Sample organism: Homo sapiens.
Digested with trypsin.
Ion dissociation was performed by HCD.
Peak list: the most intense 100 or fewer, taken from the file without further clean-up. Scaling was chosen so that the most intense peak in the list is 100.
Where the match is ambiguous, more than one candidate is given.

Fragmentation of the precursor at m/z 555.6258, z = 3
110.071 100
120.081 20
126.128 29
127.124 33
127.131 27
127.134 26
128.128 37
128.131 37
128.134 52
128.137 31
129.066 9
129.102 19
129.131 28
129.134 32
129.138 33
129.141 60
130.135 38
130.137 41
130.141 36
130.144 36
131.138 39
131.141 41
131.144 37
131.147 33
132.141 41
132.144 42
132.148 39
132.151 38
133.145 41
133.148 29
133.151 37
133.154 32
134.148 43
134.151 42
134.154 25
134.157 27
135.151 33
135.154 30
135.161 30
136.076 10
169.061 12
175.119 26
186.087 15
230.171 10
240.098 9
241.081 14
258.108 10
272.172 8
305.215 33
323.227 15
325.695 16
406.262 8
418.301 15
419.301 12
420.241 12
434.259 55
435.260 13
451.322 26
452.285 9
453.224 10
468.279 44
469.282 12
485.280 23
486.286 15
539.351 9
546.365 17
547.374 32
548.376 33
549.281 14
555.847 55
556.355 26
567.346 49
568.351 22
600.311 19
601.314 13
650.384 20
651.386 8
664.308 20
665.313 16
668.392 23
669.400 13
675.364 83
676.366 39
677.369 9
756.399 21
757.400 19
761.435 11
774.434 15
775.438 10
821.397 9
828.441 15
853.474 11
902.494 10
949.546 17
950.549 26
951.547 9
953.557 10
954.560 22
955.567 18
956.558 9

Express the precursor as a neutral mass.
1663.856 Da, which is the difference m/z − 1.00728 multiplied by 3.

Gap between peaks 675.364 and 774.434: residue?
A residue mass of 99.068, that of valine (V), matches the observed gap of 99.070.

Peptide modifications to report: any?
Yes, it bears a TMTpro tag on the N-terminus and oxidation on M11.

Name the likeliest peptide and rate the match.
[TMTpro]-EPSGVAGVDGM[Oxidation]LGR
Certainty: 99%

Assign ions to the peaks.
126.128 [reporter] | 127.124 [reporter] | 127.131 [reporter] | 127.134 [reporter] | 128.128 [reporter] | 128.131 [reporter] | 128.134 [reporter] | 128.137 [reporter] | 129.131 [reporter] | 129.134 [reporter] | 129.138 [reporter] | 129.141 [reporter] | 130.135 [reporter] | 130.137 [reporter] | 130.141 [reporter] | 130.144 [reporter] | 131.138 [reporter] | 131.141 [reporter] | 131.144 [reporter] | 131.147 [reporter] | 132.141 [reporter] | 132.144 [reporter] | 132.148 [reporter] | 132.151 [reporter] | 133.145 [reporter] | 133.148 [reporter] | 133.151 [reporter] | 133.154 [reporter] | 134.148 [reporter] | 134.151 [reporter] | 134.154 [reporter] | 134.157 [reporter] | 135.151 [reporter] | 135.154 [reporter] | 135.161 [reporter] | 175.119 [y1+] | 305.215 [intact tag] | 406.262 [a1+] | 434.259 [b1+] | 435.260 [b1+ M+1] | 485.280 [y5-CH4SO+] | 486.286 [y5-CH4SO+ M+1] | 549.281 [y5+] | 600.311 [y6-CH4SO+] | 601.314 [y6-CH4SO+ M+1] | 664.308 [y6+] | 665.313 [y6+ M+1] | 675.364 [b4+] | 676.366 [b4+ M+1] | 677.369 [b4+ M+2] | 756.399 [y8-CH4SO+] | 757.400 [y8-CH4SO+ M+1] | 774.434 [b5+] | 775.438 [b5+ M+1] | 902.494 [b7+]

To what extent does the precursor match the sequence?
A theoretical m/z of 555.6247 puts the error at +1.9 ppm.

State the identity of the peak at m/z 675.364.
The annotation at m/z 675.364 is b4+, which stands for the first 4 residues (EPSG), charge 1+.

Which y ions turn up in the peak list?
y1, y5 and y6.

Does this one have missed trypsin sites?
No site was missed.